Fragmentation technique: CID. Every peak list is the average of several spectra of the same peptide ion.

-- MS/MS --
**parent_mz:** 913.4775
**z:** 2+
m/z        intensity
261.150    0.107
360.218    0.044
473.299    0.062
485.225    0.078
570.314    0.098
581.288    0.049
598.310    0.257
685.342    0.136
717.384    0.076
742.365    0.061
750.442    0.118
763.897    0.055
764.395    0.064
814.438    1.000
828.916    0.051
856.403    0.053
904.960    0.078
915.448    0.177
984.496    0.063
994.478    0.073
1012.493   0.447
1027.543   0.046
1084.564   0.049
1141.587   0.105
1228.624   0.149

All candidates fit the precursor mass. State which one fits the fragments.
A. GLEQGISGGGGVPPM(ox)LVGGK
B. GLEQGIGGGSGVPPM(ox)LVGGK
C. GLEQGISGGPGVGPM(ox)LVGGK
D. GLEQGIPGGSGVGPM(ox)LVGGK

Final answer: A, GLEQGISGGGGVPPM(ox)LVGGK. The matched b and y ions number 16 for A, 11 for B, 13 for C and 8 for D.

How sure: secure
Explained peaks: 261.15 [y3] | 360.22 [y4] | 473.30 [y5] | 485.23 [b5] | 570.31 [a6] | 581.29 [b6-NH3] | 598.31 [b6] | 685.34 [b7] | 717.38 [y7] | 742.37 [b8] | 750.44 [y8-CH4SO] | 763.90 [y17^2] | 764.40 [y17^2 isotope] | 814.44 [y8] | 856.40 [b10] | 904.96 [prec-NH3^2] | 984.50 [a12] | 994.48 [b12-H2O] | 1012.49 [b12] | 1027.54 [y11] | 1084.56 [y12] | 1141.59 [y13] | 1228.62 [y14]